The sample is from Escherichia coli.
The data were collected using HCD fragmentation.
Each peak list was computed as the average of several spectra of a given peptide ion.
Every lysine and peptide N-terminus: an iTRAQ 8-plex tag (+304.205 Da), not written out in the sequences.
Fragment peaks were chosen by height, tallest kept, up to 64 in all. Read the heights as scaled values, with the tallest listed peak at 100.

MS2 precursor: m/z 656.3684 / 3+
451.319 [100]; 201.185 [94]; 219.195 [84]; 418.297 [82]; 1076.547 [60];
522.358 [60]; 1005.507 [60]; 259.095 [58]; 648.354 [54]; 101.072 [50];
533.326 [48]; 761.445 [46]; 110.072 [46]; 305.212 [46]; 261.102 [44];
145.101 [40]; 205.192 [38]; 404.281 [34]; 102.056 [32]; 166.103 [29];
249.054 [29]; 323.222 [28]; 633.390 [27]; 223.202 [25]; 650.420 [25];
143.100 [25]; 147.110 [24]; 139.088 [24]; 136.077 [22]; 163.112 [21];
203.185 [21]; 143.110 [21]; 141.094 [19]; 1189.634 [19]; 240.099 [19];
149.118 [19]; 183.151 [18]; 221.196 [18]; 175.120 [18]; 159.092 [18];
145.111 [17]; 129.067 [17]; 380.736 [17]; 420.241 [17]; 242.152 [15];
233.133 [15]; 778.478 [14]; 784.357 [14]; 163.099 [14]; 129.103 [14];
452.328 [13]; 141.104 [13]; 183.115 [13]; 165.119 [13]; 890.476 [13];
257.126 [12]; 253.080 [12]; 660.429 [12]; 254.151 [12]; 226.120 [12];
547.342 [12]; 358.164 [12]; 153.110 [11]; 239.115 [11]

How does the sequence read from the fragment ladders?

Precursor: m/z 656.3684; charge: 3+; neutral mass: 1966.083 Da.

y series read C-terminus first; origin at water plus a proton (19.018):
y1 451.319: +432.301 = K(+304.21)
y2 522.358: +71.039 = A
y3 650.420: +128.062 = Q
y4 778.478: +128.058 = Q
Interval from the last y ion to the full peptide (MH+): 1188.61 = residues left unassigned

b series (read from the N-terminus; start 1.007, a proton):
b1 418.297: +417.290 = L/I with the terminal +304.21
b2 533.326: +115.029 = perhaps D
b3 648.354: +115.028 = D
b4 761.445: +113.091 = L/I
b5 890.476: +129.031 = E
b6 1005.507: +115.031 = D
b7 1076.547: +71.040 = A
b8 1189.634: +113.087 = L/I

Partial sequence: L<gap 115.029>DLEDALQQAK. Leu and Ile weigh the same, so both are written L.

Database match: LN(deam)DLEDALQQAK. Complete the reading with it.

The gap of 115.029 is N(deam), calculated 115.027.
Whole peptide: calculated 1966.083 Da, measured 1966.083.

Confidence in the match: 99%
Peak identities: 101.072 (imm(Q)), 102.056 (imm(E)), 305.212 (tag ion), 358.164 (internal-DLE), 418.297 (b(1)+), 451.319 (y(1)+), 452.328 (y(1)+ M+1), 522.358 (y(2)+), 533.326 (b(2)+), 633.390 (y(3)-NH3+), 648.354 (b(3)+), 650.420 (y(3)+), 761.445 (b(4)+), 778.478 (y(4)+), 890.476 (b(5)+), 1005.507 (b(6)+), 1076.547 (b(7)+), 1189.634 (b(8)+)